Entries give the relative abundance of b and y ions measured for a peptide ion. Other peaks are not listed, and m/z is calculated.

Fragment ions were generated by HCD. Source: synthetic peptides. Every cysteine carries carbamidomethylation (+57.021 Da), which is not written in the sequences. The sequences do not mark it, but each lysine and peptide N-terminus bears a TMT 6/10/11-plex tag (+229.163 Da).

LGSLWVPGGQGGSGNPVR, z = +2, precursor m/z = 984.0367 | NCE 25
175.119 7 y(1)
343.254 11 b(1)
371.240 4 y(3)
400.276 4 b(2)
487.308 7 b(3)
600.392 19 b(4)
786.471 30 b(5)
885.540 85 b(6)
1082.534 100 y(12)
1181.602 19 y(13)
1367.682 15 y(14)
1624.819 7 y(17)

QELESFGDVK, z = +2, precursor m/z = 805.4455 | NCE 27
358.229 32 b(1)
376.276 37 y(1)
475.344 100 y(2)
487.271 36 b(2)
590.371 4 y(3)
600.355 15 b(3)
647.393 15 y(4)
729.398 26 b(4)
794.461 8 y(5)
816.430 9 b(5)
881.493 14 y(6)
963.498 4 b(6)
1010.536 6 y(7)
1020.520 2 b(7)
1123.620 4 y(8)
1135.547 18 b(8)
1252.662 3 y(9)

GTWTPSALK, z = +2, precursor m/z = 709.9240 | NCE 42
287.192 47 b(1)
372.744 2 y(5)^2+
376.276 99 y(1)
388.239 97 b(2)
489.360 37 y(2)
560.397 26 y(3)
574.319 73 b(3)
675.366 57 b(4)
744.482 100 y(5)
845.529 15 y(6)
859.451 12 b(6)
930.488 11 b(7)
1031.609 4 y(7)
1043.572 6 b(8)
1132.656 2 y(8)

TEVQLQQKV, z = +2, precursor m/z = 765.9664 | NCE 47
331.218 40 b(1)
460.260 100 b(2)
475.344 21 y(2)
559.329 48 b(3)
603.403 13 y(3)
687.387 63 b(4)
731.461 9 y(4)
800.472 14 b(5)
844.545 5 y(5)
928.530 7 b(6)
1056.589 3 b(7)

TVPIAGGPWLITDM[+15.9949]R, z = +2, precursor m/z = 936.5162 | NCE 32
175.119 6 y(1)
322.154 32 y(2)
331.218 50 b(1)
430.286 100 b(2)
437.181 1 y(3)
527.339 2 b(3)
538.229 3 y(4)
640.423 12 b(4)
651.313 1 y(5)
711.460 12 b(5)
721.877 2 y(13)^2+
764.397 1 y(6)
768.482 5 b(6)
825.503 8 b(7)
1047.529 2 y(8)
1104.551 1 y(9)
1108.635 3 b(9)
1161.572 3 y(10)
1221.719 4 b(10)
1232.609 3 y(11)
1334.803 4 b(11)
1345.693 1 y(12)
1442.746 17 y(13)
1541.814 2 y(14)
1550.878 10 b(13)

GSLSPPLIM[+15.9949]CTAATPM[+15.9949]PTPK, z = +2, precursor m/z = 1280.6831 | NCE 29
374.224 8 b(2)
376.276 14 y(1)
473.328 100 y(2)
487.308 21 b(3)
574.340 95 b(4)
671.429 63 y(4)
881.529 26 b(7)
915.517 82 y(6)
994.017 38 y(16)^2+
1016.565 21 y(7)
1087.602 11 y(8)
1141.649 7 b(9)
1158.639 7 y(9)
1259.687 7 y(10)
1301.679 5 b(10)
1402.727 7 b(11)
1419.717 8 y(11)
1473.764 10 b(12)
1544.801 18 b(13)
1566.753 11 y(12)
1645.849 38 b(14)
1889.937 9 b(16)
1986.990 9 b(17)

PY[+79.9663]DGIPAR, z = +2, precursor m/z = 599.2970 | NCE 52
175.119 100 y(1)
246.156 7 y(2)
327.223 2 b(1)
343.209 46 y(3)
456.293 5 y(4)
513.314 51 y(5)
570.253 8 b(2)
628.341 3 y(6)
685.280 34 b(3)
742.301 19 b(4)
855.385 2 b(5)

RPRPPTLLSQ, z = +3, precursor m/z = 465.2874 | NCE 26
147.076 21 y(1)
234.108 20 y(2)
320.216 2 b(3)^2+
386.271 2 b(1)
417.269 3 b(5)^2+
456.269 2 y(8)^2+
460.277 7 y(4)
467.793 6 b(6)^2+
524.335 47 b(7)^2+
580.877 100 b(8)^2+
624.393 83 b(9)^2+
639.425 1 b(3)

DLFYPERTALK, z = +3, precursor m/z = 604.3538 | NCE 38
345.197 21 b(1)
376.276 19 y(1)
409.276 12 y(5)^2+
458.281 15 b(2)
489.360 11 y(2)
522.324 6 y(7)^2+
560.397 11 y(3)
575.808 5 b(7)^2+
603.856 4 y(8)^2+
605.350 100 b(3)
661.445 14 y(4)
661.851 1 b(9)^2+
677.390 3 y(9)^2+
718.393 2 b(10)^2+
733.932 9 y(10)^2+
768.413 20 b(4)
994.508 2 b(6)
1043.641 1 y(7)

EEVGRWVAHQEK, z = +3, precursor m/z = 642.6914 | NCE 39
359.213 37 b(1)
376.276 85 y(1)
385.722 45 y(4)^2+
400.727 52 b(5)^2+
421.240 15 y(5)^2+
488.255 44 b(2)
493.766 10 b(6)^2+
505.318 69 y(2)
543.301 33 b(7)^2+
563.814 7 y(7)^2+
578.819 20 b(8)^2+
587.324 24 b(3)
633.377 100 y(3)
641.865 5 y(8)^2+
644.345 17 b(4)
647.349 37 b(9)^2+
670.375 14 y(9)^2+
711.378 33 b(10)^2+
719.909 31 y(10)^2+
770.436 60 y(4)
775.899 35 b(11)^2+
784.431 53 y(11)^2+
800.446 7 b(5)
841.473 39 y(5)
940.541 12 y(6)
986.526 5 b(6)
1085.594 7 b(7)
1126.621 13 y(7)
1156.631 10 b(8)
1293.690 6 b(9)

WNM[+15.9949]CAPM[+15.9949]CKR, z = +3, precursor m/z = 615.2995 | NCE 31
175.119 100 y(1)
266.692 27 y(2)^2+
346.707 35 y(3)^2+
416.250 92 b(1)
468.751 42 y(5)^2+
504.270 46 y(6)^2+
530.292 62 b(2)
584.285 35 y(7)^2+
657.803 15 y(8)^2+
677.328 38 b(3)
692.407 8 y(3)
714.825 58 y(9)^2+
835.390 58 b(9)^2+
837.359 46 b(4)
908.396 81 b(5)
936.496 31 y(5)

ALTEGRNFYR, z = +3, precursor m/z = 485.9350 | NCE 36
175.119 20 y(1)
301.207 9 b(1)
338.182 4 y(2)
406.712 38 y(6)^2+
414.291 13 b(2)
429.256 5 b(6)^2+
485.251 5 y(3)
486.277 100 b(7)^2+
515.339 11 b(3)
521.757 2 y(8)^2+
559.811 9 b(8)^2+
578.299 4 y(9)^2+
599.294 11 y(4)
641.343 8 b(9)^2+
644.382 12 b(4)
701.403 2 b(5)